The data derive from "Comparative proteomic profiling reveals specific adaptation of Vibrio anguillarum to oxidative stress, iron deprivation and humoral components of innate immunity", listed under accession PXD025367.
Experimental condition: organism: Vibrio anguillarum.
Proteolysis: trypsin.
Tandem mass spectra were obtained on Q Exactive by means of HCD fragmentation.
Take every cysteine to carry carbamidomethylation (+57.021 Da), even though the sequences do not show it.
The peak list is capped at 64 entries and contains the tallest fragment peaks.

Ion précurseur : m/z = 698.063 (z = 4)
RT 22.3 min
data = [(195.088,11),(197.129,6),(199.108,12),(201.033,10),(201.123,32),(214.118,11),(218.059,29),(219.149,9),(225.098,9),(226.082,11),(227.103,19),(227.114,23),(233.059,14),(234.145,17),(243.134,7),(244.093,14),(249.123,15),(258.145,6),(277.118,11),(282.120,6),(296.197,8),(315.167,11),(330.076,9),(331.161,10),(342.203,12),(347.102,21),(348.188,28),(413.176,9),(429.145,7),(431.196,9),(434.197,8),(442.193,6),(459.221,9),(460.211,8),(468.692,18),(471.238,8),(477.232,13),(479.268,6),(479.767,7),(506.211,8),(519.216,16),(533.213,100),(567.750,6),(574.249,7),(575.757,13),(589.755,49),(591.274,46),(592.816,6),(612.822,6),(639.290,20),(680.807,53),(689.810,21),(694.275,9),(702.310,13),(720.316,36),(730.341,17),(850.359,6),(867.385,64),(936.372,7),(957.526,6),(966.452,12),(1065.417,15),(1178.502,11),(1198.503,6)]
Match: SHSHGMGGQEIVTVNCEVFENENSK
Confidence in the match: good
Lower-ranked matches: n/a
Modified residues: only the fixed ones; Explained intensity: 31%; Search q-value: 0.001; Precursor neutral mass: 2788.223 Da; Peptide ends: one end was not made by the enzyme
Ions assigned: 225.10 = b2+ | 234.15 = y2+ | 282.12 = internal-SHG | 315.17 = internal-TVN | 331.16 = y3-NH3+ | 342.20 = internal-EIV | 348.19 = y3+ | 434.20 = y7++ | 459.22 = y4-H2O+ | 477.23 = y4+ | 506.21 = b5+ | 574.25 = y5-NH3+ | 591.27 = y5+ | 694.28 = b7+ | 702.31 = y6-H2O+ | 720.32 = y6+ | 850.36 = y7-NH3+ | 867.39 = y7+ | 966.45 = y8+